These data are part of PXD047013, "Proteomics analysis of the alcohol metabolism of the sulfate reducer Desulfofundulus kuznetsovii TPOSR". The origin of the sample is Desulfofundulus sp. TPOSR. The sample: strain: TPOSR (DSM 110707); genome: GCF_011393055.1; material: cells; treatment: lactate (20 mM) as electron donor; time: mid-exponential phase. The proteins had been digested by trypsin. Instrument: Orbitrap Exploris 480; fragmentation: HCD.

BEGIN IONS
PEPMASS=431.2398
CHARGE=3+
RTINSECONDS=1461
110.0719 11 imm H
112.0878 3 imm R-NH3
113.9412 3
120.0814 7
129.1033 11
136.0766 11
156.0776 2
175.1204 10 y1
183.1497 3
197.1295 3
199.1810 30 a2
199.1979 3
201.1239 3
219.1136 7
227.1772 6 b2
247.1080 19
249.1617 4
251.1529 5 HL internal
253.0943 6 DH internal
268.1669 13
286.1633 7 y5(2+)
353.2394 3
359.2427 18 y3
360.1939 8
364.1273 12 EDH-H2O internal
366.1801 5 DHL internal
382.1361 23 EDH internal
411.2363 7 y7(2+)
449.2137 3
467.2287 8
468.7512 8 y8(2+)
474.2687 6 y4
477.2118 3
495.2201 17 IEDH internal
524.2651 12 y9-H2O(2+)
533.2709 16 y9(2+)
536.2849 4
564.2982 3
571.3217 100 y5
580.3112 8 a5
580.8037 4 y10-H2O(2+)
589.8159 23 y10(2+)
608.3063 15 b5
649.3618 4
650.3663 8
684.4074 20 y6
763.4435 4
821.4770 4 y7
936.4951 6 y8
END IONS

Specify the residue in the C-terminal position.
Arginine, symbol R.

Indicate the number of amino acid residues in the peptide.
Residue count: 11.

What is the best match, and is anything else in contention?
- IIEDHLPDLAR - secure

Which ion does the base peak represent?
The peak at m/z 571.3217 is the ion y5, which here means the last 5 residues (PDLAR), charge 1+.

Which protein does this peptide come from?
Precorrin-8X methylmutase /cobalt-precorrin 8 methylmutase (SAMN02745219_00947, A0A1M6DKG9, Desulfofundulus thermosubterraneus), residues 17 to 27.

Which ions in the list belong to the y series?
y1, y3, y4, y5, y6, y7, y8, y9 and y10.

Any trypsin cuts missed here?
It has none.